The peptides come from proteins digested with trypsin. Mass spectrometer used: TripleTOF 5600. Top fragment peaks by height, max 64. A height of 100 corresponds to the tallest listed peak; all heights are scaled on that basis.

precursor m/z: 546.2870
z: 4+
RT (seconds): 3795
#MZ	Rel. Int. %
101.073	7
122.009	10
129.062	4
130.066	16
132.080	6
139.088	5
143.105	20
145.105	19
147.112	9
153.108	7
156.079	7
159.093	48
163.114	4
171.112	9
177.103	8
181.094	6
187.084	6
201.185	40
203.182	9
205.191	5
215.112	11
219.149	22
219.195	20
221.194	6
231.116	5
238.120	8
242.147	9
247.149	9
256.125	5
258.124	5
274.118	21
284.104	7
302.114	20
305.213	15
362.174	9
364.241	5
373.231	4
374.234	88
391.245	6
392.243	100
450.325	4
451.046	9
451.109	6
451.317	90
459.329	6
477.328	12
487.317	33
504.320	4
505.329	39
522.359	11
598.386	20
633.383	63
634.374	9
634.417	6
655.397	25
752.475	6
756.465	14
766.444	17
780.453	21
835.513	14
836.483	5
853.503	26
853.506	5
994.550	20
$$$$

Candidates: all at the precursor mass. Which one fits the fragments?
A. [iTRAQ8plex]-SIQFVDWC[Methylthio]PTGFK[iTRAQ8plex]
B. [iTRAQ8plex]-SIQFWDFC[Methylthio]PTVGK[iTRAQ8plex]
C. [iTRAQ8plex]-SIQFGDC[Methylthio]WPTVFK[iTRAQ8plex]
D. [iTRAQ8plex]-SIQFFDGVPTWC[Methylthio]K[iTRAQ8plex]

A.

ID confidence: almost certain, 99%
Ion assignments:
| m/z | ion |
|---|---|
| 159.093 | imm. W |
| 242.147 | int. IQ |
| 274.118 | int. DW-CO |
| 302.114 | int. DW |
| 305.213 | intact tag |
| 392.243 | b1 |
| 451.109 | int. DWC[Methylthio] |
| 451.317 | y1 |
| 477.328 | a2 |
| 487.317 | b2-H2O |
| 505.329 | b2 |
| 598.386 | y2 |
| 633.383 | b3 |
| 780.453 | b4 |
| 836.483 | y5-NH3 |
| 853.506 | y5 |
| 994.550 | b6 |